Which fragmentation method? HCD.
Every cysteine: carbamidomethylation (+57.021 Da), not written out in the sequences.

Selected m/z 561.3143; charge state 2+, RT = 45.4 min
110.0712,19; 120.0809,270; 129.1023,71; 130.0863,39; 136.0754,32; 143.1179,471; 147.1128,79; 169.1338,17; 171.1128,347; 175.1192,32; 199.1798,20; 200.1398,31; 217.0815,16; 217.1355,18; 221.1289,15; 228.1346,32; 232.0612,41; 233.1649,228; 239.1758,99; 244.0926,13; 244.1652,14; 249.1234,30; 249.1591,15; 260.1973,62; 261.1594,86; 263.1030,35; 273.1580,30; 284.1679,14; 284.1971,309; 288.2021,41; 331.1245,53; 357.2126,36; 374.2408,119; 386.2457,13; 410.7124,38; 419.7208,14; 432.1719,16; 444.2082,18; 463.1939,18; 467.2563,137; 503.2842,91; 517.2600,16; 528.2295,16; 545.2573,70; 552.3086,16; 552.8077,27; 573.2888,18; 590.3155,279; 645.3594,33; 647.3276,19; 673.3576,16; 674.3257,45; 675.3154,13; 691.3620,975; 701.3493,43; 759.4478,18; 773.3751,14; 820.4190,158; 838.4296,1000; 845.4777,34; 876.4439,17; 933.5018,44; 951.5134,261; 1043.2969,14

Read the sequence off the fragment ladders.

Since the precursor at m/z 561.3143 has charge 2+, its neutral mass is 1120.614 Da.

Start at 19.018 (water plus a proton) and follow the y series from the C-terminus:
y1 147.1128: +128.0950 = K
y2 260.1973: +113.0845 = L/I
y3 374.2408: +114.0435 = N
y4 503.2842: +129.0434 = E
y5 590.3155: +87.0313 = S
y6 691.3620: +101.0465 = T
y7 838.4296: +147.0676 = F
y8 951.5134: +113.0838 = L/I
What remains between the final y ion and the whole peptide (MH+)? 170.11 = tentatively A + V, or G + L/I, order unknown

b ladder, read from the N-terminal end, beginning with a proton (1.007):
b2 171.1128: +170.1055 = tentatively A + V, or G + L/I, order unknown
b3 284.1971: +113.0843 = L/I

Putting the steps together: [170.1055]LFTSENLK. This is not a full sequence. Mass does not tell L from I, so L stands for either.

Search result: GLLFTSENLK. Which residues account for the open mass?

- GL: calculated 170.106, observed 170.1055
The peptide's calculated mass is 1120.613 Da.

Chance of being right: 99%
Fragment assignments:
y7: 838.4296
y6: 691.3620
a2: 143.1179
b2: 171.1128
b3: 284.1971
y5: 590.3155
F immonium: 120.0809
y8: 951.5134
LF-CO internal: 233.1649
y7-H2O: 820.4190
y8-H2O²⁺: 467.2563
y3: 374.2408
y4: 503.2842
LF internal: 261.1594
y1: 147.1128
y1-H2O: 129.1023
y2: 260.1973
SEN internal: 331.1245
y8-H2O: 933.5018
y1-NH3: 130.0863
y7-H2O²⁺: 410.7124
y3-NH3: 357.2126
NL internal: 228.1346
NL-CO internal: 200.1398
FT internal: 249.1234
SENL internal: 444.2082
y5-NH3: 573.2888
parent-H2O²⁺: 552.3086
SE internal: 217.0815
y6-H2O: 673.3576
TSEN internal: 432.1719
FT-CO internal: 221.1289
y7²⁺: 419.7208
EN internal: 244.0926